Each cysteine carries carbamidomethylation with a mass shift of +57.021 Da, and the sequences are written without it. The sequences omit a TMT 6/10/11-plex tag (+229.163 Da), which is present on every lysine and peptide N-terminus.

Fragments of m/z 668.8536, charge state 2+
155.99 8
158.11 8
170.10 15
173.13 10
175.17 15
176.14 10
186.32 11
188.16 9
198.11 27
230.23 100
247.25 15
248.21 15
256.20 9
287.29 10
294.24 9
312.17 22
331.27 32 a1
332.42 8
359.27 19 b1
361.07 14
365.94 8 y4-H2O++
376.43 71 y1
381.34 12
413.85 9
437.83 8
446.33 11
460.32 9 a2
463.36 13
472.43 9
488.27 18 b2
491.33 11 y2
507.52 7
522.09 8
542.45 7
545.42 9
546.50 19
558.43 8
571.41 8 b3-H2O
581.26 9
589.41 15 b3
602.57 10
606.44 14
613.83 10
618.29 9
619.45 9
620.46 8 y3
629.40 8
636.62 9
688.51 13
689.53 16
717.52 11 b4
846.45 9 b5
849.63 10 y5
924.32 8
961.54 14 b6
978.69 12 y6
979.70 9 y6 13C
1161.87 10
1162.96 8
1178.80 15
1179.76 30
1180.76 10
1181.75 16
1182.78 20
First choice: EETQEDK [0.98]
Modified residues: only the fixed ones
Formula: C50[13C]8H95N11[15N]2O22
Monoisotopic mass: 1335.6924 Da
Precursor error: +0.2 ppm
Cleavages seen: 6 of 6
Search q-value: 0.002
Source protein: Tyrosine-protein phosphatase non-receptor type 1 (PTPN1, P18031)
Location: 336-342
Protein's organism: Homo sapiens
Measured neutral mass: 1335.693 Da

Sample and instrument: Sampled organism(s): Homo sapiens. Digestion was done with trypsin. MS instrument: Orbitrap Fusion | fragmentation: HCD. Low-resolution MS/MS; allow 0.5 m/z on fragment masses.